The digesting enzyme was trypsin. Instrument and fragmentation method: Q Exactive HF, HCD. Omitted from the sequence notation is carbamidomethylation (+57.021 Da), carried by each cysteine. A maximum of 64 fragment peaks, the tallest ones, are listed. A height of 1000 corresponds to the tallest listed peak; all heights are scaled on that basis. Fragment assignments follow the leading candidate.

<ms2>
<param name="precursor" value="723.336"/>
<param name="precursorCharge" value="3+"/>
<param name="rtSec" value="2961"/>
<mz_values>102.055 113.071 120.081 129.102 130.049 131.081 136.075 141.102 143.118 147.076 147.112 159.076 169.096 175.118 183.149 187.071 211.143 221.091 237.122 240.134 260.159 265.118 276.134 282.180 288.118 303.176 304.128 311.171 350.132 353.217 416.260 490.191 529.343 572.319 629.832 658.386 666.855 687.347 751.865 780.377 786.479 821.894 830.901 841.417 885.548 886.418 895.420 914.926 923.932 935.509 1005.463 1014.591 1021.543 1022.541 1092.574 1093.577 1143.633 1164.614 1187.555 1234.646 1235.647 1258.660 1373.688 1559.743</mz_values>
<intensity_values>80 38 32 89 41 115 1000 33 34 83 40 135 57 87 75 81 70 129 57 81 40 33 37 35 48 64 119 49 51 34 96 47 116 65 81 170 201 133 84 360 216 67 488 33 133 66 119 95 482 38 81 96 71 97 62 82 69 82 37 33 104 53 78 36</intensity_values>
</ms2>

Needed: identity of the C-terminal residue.
That is arginine (R).

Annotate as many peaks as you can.
mz,ion
102.06,E immonium
131.08,a2
136.08,Y immonium
159.08,b2
175.12,y1
187.07,internal GE
221.09,internal YG
237.12,internal TY-CO
265.12,internal TY
288.12,internal GET
303.18,y2
304.13,b3-H2O
350.13,internal YGE
416.26,y3
490.19,b5-H2O
529.34,y4
572.32,y9++
629.83,y10++
658.39,y5
687.35,y11++
751.87,y12++
780.38,y13++
786.48,y6
821.89,y14-H2O++
830.90,y14++
885.55,y7
886.42,y15-H2O++
895.42,y15++
914.93,y16-H2O++
923.93,y16++
1005.46,y17++
1014.59,y8
1143.63,y9
1258.66,y10
1373.69,y11
1559.74,y13

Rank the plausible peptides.
GTYGETGEDDEEVKELLQR [99%]

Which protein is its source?
Reticulocalbin-3 (LOC116294961, A0A6P8HQ76, Actinia tenebrosa), residues 133 to 151.

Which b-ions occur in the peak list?
b2.

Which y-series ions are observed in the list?
y1, y2, y3, y4, y5, y6, y7, y8, y9, y10, y11, y12, y13, y14, y15, y16 and y17.

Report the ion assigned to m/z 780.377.
Peak m/z 780.377 -> y13++: the last 13 residues (GEDDEEVKELLQR), charge 2+.